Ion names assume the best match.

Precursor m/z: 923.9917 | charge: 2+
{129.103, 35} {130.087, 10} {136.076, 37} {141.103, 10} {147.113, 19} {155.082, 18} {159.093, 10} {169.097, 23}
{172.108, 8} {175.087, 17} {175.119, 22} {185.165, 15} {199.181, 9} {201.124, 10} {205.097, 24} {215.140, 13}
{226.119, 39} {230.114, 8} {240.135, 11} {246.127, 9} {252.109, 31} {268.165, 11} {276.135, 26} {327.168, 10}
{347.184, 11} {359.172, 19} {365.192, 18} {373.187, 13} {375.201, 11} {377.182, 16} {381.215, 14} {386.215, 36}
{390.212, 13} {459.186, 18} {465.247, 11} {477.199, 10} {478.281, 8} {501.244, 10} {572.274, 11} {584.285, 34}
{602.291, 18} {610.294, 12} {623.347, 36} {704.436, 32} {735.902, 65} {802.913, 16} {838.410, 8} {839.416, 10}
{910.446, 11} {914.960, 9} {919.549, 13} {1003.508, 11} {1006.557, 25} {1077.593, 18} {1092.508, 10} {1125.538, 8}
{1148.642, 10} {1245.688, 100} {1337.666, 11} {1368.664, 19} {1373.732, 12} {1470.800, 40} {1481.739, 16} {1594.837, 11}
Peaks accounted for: 147.113: y(1) | 381.215: y(3) | 704.436: y(6) | 1006.557: y(10) | 1077.593: y(11) | 1148.642: y(12) | 1245.688: y(13) | 623.347: y(13)++ | 1373.732: y(15) | 1470.800: y(16) | 735.902: y(16)++ | 205.097: b(2) | 276.135: b(3) | 377.182: b(4) | 602.291: b(7) | 129.103: y(1)-H2O | 130.087: y(1)-NH3 | 359.172: b(4)-H2O | 584.285: b(7)-H2O | 910.446: b(11)-H2O | 1125.538: b(14)-H2O | 141.103: int. AP-CO | 155.082: int. PG | 169.097: int. AP | 201.124: int. LS | 226.119: int. PGA | 230.114: int. GAT | 240.135: int. APA | 327.168: int. GATP | 465.247: int. PGAPAA
Top candidate: FGATPGAPAASGSAPLLSFK
Estimated probability: 0.99
Mass error: +3.4 ppm; Intensity explained: 59%; Cleavages seen: 11 of 19; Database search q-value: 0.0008; Protein match: Pru domain-containing protein (Esi_0214_0017, D7FRG2); Location: 7-26; Species: Ectocarpus siliculosus; Specificity: one end was not made by the enzyme; Order taken from the database: F1-G2, G6-A7, S11-A14, P15-L17, S18-F19

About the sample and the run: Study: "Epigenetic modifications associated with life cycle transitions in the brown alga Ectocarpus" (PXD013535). Sample from Ectocarpus siliculosus. The study surveys histone post-translational modifications in the brown alga Ectocarpus by mass spectrometry of gel-purified histones. It combines this census with ChIP-seq and RNA-seq of sporophyte and gametophyte generations to relate histone marks to generation-biased gene expression. The deposited runs are identification runs. Sample conditions: strain: Ec32; material: histones from isolated nuclei; extract: acid-extracted histones, SDS-PAGE gel band, protease digest. The peptides come from proteins digested with trypsin. Acquired on Q Exactive HF-X with HCD.